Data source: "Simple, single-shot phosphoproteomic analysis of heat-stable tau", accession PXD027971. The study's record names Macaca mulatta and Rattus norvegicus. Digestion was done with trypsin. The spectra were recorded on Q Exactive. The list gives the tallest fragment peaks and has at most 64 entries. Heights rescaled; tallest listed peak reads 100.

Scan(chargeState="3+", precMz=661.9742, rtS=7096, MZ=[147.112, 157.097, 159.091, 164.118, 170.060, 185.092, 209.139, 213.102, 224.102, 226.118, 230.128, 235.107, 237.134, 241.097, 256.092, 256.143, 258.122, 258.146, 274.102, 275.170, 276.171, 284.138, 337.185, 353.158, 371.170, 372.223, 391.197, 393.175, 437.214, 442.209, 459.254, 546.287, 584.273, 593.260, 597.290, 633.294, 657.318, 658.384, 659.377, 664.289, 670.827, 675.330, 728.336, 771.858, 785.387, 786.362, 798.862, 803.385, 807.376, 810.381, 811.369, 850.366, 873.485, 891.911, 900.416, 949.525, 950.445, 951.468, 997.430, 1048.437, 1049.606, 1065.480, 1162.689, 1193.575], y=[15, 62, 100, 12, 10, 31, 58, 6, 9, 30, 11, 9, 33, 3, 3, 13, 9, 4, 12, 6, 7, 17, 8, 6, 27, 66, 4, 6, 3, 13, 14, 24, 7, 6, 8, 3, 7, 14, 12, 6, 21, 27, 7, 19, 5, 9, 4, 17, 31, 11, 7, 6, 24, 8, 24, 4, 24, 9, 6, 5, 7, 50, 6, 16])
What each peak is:
- y1 +K, 147.112
- y2 +Q, 275.170
- y3 +P, 372.223
- y4 +S, 459.254
- y4(2+), 230.128
- y5 +S, 546.287
- y6 +E, 675.330
- y7 +Q, 803.385
- y8 +F, 950.445
- y9 +D, 1065.480
- y10 +K, 1193.575
- y10(2+), 597.290
- y11(2+) +F, 670.827
- y12(2+) +D, 728.336
- y13(2+) +S, 771.858
- y14(2+) +A, 807.376
- y15(2+) +W, 900.416
- b2 +SP, 185.092
- b3 +W, 371.170
- b4 +A, 442.209
- y2-NH3, 258.146
- y6-H2O, 657.318
- y7-H2O, 785.387
- y7-NH3, 786.362
- y14-NH3(2+), 798.862
- y15-NH3(2+), 891.911
- b3-H2O, 353.158
- a2, 157.097
- internal PQ, 226.118
- internal ASD-H2O, 256.092
- internal PW-CO, 256.143
- internal WA, 258.122
- internal ASD, 274.102
- internal FK, 276.171
- internal PW, 284.138
- internal DFK, 391.197
- immonium W, 159.091
Best match: SPWASDFKDFQESSPQK, 0.99
Theoretical neutral mass: 1982.9010 Da | Explained intensity: 72% | Bonds covered: 15 of 16 | Measured neutral mass: 1982.901 Da